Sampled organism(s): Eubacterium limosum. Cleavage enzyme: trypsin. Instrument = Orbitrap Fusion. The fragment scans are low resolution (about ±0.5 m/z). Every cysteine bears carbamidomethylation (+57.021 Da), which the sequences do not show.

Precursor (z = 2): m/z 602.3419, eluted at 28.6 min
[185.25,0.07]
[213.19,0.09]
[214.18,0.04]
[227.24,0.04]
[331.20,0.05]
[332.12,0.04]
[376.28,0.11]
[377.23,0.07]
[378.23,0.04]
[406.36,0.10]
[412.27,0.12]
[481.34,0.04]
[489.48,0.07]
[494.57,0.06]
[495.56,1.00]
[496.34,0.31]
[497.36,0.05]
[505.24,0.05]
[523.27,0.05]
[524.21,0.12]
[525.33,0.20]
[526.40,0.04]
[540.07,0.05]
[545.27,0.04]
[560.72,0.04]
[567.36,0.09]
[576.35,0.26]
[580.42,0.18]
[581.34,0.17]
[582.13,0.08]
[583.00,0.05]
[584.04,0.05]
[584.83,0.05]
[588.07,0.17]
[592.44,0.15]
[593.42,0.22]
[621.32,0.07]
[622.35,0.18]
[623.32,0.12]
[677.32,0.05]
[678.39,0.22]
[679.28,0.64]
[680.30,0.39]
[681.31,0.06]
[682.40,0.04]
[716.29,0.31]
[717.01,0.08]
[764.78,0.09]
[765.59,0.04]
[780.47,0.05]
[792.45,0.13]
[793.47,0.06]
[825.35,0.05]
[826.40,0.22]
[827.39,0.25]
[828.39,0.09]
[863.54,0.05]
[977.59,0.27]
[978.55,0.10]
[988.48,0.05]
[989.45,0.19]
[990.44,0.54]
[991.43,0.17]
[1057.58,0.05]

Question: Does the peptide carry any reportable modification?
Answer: No, none to report.

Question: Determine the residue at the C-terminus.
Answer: Lysine (K)

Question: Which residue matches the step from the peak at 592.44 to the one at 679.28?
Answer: Observed 86.84, residue mass 87.03, matched to serine (S).

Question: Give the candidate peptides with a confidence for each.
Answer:
* LINALSSVMQK, very high

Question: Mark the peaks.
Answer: y3 406.36; y4 505.24; y5 592.44; y6 679.28; y7 792.45; y8 863.54; y9 977.59; b2 227.24; b4 412.27; b5 525.33; b10 1057.58; b8-18 780.47; precursor-18^2 593.42; b5 13C 526.40; y7 13C 793.47; y9 13C 978.55

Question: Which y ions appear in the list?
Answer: y3, y4, y5, y6, y7, y8 and y9.